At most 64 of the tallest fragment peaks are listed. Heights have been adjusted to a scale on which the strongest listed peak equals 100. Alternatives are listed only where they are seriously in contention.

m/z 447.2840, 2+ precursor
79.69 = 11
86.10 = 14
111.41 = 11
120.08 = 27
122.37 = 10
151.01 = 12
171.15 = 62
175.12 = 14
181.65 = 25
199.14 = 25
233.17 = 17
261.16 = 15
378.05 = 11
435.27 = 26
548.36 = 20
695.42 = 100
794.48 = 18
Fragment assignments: 86.10 [imm L/I], 120.08 [imm F], 171.15 [a2], 175.12 [y1], 199.14 [b2], 233.17 [internal FI-CO], 261.16 [internal FI], 435.27 [y3], 695.42 [y5], 794.48 [y6]
Putative peptide: VVFILFR (almost certain, 99%)
Calculated mass: 892.5535 Da; Precursor error: -0.0 ppm; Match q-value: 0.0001; Species: Arabidopsis thaliana; Measured neutral mass: 892.553 Da; Residues whose order the peaks leave open: F3-I4, L5-F6

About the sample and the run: Derived from Arabidopsis thaliana. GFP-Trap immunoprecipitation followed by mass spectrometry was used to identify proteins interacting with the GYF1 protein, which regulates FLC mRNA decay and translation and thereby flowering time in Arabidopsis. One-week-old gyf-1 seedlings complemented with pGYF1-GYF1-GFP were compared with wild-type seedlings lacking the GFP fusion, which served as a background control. The sample: material: seedlings; time: 1 week old; genotype: wild type; treatment: GFP-Trap pull-down; extract: GFP-Trap immunoprecipitate, on-bead digest. enzyme=trypsin. For these measurements the instrument was Orbitrap Eclipse and fragmentation was done by HCD.